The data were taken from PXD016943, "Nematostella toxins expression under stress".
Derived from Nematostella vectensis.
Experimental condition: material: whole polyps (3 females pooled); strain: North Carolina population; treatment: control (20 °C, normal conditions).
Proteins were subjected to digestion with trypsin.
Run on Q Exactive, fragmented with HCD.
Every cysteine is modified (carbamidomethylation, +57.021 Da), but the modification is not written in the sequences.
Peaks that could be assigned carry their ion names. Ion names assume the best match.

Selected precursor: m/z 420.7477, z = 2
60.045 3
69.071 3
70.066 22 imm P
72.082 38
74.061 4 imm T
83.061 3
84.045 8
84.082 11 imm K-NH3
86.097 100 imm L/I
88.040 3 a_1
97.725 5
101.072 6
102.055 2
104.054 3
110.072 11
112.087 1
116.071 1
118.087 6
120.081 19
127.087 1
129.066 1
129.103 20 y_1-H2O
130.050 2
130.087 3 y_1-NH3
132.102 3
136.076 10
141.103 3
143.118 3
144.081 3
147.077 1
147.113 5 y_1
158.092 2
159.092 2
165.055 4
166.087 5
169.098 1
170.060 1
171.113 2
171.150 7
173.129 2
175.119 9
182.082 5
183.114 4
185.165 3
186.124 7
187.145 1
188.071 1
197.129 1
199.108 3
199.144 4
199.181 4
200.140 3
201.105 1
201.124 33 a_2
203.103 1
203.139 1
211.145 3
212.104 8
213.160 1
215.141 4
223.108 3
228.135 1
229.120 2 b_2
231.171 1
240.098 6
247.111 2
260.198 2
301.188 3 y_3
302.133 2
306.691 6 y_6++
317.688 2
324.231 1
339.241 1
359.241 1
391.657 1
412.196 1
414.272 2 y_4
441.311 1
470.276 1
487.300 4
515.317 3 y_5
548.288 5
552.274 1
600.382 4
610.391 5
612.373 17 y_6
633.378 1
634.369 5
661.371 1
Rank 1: DIPTLGPK
Est. probability: 60%
Other possibilities: other (40%)